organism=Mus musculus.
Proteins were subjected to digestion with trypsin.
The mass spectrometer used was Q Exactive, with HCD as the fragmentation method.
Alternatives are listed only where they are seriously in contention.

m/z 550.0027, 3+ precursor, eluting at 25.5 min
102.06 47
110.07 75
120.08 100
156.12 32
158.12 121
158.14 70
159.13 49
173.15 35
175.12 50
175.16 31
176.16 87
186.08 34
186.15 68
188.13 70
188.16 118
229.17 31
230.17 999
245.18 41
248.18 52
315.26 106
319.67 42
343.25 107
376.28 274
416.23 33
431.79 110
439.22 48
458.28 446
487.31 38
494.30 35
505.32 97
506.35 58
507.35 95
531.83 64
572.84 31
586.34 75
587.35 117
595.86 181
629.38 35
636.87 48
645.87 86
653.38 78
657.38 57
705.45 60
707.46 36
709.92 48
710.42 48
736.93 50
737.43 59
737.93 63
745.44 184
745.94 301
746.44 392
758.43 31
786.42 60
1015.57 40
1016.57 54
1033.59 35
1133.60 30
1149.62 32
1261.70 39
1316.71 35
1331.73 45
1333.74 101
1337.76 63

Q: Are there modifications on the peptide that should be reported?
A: Yes, it is modified: a TMT 6/10/11-plex tag on the N-terminus, a TMT 6/10/11-plex tag on K6 and a TMT 6/10/11-plex tag on K8.

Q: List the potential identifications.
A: [+229.1629]-LDQAEK[+229.1629]EK[+229.1629], probability 0.99

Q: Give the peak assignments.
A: 102.06 immonium E | 230.17 cleaved tag | 315.26 a1 | 343.25 b1 | 376.28 y1 | 431.79 y3 2+ | 458.28 b2 | 487.31 y2-H2O | 505.32 y2 | 531.83 y5 2+ | 586.34 b3 | 587.35 y6-NH3 2+ | 595.86 y6 2+ | 629.38 a4 | 636.87 b7 2+ | 653.38 y7 2+ | 657.38 b4 | 758.43 a5 | 786.42 b5

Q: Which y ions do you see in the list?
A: y1, y2, y3, y5, y6 and y7.